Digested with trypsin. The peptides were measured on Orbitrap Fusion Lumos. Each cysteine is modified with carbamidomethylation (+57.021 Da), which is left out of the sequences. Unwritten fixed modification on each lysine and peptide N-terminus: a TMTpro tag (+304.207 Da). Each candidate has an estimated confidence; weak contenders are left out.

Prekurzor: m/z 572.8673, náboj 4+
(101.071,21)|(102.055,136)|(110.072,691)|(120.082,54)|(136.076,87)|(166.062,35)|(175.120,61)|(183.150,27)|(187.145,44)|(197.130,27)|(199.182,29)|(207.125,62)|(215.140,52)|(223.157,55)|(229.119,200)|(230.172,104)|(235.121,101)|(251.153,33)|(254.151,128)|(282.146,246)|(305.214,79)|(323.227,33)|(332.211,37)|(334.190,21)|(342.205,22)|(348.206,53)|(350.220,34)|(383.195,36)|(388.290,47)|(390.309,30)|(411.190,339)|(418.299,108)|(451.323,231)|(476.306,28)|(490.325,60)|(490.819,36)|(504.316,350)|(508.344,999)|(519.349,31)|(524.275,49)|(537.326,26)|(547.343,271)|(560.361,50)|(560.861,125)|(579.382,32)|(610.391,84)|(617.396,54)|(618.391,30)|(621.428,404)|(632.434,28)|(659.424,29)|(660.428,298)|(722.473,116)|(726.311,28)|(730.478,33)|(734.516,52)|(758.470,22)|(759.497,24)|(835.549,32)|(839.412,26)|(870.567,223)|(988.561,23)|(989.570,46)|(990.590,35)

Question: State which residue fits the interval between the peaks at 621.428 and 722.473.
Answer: Spacing 101.045 -> threonine (T), residue mass 101.048.

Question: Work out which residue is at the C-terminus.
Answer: It is lysine (K).

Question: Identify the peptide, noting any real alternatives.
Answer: {"IEIPIHIVPHITIGK": 0.99}

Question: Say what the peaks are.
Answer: imm E 102.055, imm H 110.072, internal IT-CO 187.145, internal VP 197.130, internal PH-CO 207.125, internal IT 215.140, internal IH-CO 223.157, internal PH 235.121, internal IH 251.153, cleaved tag 305.214, internal VPH 334.190, internal PIH 348.206, internal HIV 350.220, a1+ 390.309, b1+ 418.299, y1+ 451.323, b6++ 504.316, y2+ 508.344, a2+ 519.349, b2+ 547.343, internal PIHIV 560.361, b7++ 560.861, b8++ 610.391, y3+ 621.428, a3+ 632.434, b3+ 660.428, y4+ 722.473, y5+ 835.549, b5+ 870.567

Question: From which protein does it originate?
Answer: Lys-63-specific deubiquitinase BRCC36 (Brcc3, P46737), residues 187 to 201.

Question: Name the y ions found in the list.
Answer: y1, y2, y3, y4 and y5.

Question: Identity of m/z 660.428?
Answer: The peak at m/z 660.428 is assigned to b3+, which represents the first 3 residues (IEI), charge 1+.